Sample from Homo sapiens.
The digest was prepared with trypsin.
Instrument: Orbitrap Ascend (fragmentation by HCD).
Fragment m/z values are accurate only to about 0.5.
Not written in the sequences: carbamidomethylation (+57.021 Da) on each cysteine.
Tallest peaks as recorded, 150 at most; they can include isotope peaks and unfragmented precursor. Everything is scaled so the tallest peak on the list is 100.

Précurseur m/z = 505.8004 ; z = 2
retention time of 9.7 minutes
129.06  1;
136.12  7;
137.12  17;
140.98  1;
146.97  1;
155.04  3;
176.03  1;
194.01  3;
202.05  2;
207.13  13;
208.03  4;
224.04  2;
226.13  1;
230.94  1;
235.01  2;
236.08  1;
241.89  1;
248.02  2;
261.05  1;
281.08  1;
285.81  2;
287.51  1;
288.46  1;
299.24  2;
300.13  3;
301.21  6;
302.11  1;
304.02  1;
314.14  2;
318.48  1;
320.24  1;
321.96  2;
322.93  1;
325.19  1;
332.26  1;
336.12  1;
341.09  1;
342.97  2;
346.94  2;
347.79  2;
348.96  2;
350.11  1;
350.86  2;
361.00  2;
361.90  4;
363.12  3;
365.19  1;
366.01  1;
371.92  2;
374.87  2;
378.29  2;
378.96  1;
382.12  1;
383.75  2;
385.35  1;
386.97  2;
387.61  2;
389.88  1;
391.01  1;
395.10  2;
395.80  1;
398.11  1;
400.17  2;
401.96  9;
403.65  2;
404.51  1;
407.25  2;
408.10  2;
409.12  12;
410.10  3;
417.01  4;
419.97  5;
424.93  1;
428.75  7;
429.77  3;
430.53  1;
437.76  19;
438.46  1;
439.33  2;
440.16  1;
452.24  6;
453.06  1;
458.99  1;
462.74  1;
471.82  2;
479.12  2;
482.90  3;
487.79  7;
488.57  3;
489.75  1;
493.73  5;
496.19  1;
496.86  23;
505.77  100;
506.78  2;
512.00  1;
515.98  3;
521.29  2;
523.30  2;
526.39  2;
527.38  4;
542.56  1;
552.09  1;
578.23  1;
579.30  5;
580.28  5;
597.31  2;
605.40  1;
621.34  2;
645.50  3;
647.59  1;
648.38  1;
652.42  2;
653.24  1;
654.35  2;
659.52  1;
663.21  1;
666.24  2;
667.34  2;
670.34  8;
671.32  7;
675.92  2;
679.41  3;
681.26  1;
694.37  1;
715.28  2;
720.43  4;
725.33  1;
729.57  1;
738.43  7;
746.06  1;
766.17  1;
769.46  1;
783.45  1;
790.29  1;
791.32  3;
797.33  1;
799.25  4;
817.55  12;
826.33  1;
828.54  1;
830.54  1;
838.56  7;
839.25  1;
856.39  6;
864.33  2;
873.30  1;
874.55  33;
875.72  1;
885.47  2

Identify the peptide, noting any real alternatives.
K[+8.0142]GPGR[+10.0083]PTGSK[+8.0142] (confidence 99%)

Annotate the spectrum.
137.12 = y1-18, 155.04 = y1, 194.01 = b2, 299.24 = y3, 409.12 = y8(2+), 437.76 = y9(2+), 496.86 = precursor-18(2+), 720.43 = y7, 769.46 = b8, 817.55 = y8, 838.56 = b9-18, 856.39 = b9, 874.55 = y9, 875.72 = y9+i

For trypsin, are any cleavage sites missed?
Count: 0.